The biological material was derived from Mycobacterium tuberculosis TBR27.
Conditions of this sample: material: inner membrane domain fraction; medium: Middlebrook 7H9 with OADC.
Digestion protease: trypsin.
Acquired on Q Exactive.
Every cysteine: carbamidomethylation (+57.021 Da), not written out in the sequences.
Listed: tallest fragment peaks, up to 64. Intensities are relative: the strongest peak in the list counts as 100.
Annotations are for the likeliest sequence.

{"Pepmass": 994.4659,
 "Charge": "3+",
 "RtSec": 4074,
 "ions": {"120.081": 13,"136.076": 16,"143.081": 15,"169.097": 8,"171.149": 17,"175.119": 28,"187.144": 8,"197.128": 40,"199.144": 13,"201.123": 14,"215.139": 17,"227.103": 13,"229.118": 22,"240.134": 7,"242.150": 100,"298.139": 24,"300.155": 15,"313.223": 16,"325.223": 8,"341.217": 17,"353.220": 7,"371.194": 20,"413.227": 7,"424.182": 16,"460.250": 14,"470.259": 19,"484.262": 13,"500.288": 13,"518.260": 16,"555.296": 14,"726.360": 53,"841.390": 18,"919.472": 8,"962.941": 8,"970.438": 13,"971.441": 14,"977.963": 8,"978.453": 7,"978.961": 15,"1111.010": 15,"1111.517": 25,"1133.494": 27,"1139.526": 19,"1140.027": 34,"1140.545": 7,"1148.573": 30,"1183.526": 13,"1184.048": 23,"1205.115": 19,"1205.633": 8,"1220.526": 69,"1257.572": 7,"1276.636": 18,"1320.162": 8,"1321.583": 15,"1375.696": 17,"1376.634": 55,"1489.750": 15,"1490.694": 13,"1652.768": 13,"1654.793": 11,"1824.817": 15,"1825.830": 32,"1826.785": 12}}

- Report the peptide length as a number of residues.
  Length: 29 residues.

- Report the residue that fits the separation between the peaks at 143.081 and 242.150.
  Measured gap 99.069 versus residue mass 99.068: a match to valine (V).

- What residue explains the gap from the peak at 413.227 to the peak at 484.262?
  The gap amounts to 71.035; the matching residue is alanine (A) at residue mass 71.037.

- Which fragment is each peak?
  b3 (242.150), y11 (1220.526), y13 (1376.634), y7 (726.360), y22++ 13C (1140.027), y1 (175.119), y10 (1133.494), y21++ 13C (1111.517), PEA internal (298.139), VE internal (229.118), b5 (470.259), y22++ (1139.526), y8 (841.390), b4 (341.217), VV-CO internal (171.149), immonium Y (136.076), a4 (313.223), y21++ (1111.010), EAV internal (300.155), y17 (1824.817), b2 (143.081), y5 (555.296), y9 13C (971.441), VE-CO internal (201.123), y9 (970.438), VV internal (199.144), PE internal (227.103), y4 (484.262), y15 (1652.768), immonium F (120.081), y22++ 13C2 (1140.545), y3 (413.227)

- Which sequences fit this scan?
  AAVVEFSGPEAVGDYLGVSYEDGNAATHR (prob. 99%)

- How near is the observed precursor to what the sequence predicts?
  Theoretical m/z 994.4686; mass error -2.7 ppm.

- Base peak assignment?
  That peak, m/z 242.150, is b3: the first 3 residues (AAV), charge 1+.

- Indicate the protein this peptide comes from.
  Uncharacterized protein Rv0877 (Rv0877, P9WKR3), residues 33 to 61.